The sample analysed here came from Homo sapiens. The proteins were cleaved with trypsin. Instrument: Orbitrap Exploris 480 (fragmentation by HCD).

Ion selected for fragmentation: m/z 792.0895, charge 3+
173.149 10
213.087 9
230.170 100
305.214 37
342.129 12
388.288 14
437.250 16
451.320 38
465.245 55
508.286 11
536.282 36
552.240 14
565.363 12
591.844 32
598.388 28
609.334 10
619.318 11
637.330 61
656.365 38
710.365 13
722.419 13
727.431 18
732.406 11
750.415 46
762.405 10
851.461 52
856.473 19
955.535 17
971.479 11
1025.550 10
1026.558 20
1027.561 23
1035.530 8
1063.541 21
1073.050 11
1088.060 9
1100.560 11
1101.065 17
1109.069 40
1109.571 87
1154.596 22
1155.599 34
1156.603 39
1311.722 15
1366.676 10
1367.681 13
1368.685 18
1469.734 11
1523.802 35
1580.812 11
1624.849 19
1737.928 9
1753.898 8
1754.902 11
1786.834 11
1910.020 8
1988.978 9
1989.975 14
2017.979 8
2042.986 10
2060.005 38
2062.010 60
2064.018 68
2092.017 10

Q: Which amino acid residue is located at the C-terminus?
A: Lysine (K)

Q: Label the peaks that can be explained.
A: y1 +K(tmtpro) (451.320), y2 +F (598.388), y3 +E (727.431), y4 +E (856.473), y5 +V (955.535), y7++ +AR (591.844), y8 +E (1311.722), y8++ (656.365), y10 +PD (1523.802), y10++ (762.405), y11 +T (1624.849), y12 +I (1737.928), y14 +AT (1910.020), b1 +(tmtpro)-C(cam) (465.245), b2 +A (536.282), b3 +T (637.330), b4 +I (750.415), b5 +T (851.461), b7 +PD (1063.541), b10++ +EAR (710.365), b3-H2O (619.318), b4-H2O (732.406), a1 (437.250), a2 (508.286), a3 (609.334), a4 (722.419), int(PD) (213.087), int(PDE) (342.129), tag ion (305.214)

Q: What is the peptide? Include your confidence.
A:
1. (tmtpro)-C(cam)ATITPDEARVEEFK(tmtpro) 0.99

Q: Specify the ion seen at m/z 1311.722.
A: At m/z 1311.722 the ion is y8, which denotes the last 8 residues (EARVEEFK), charge 1+.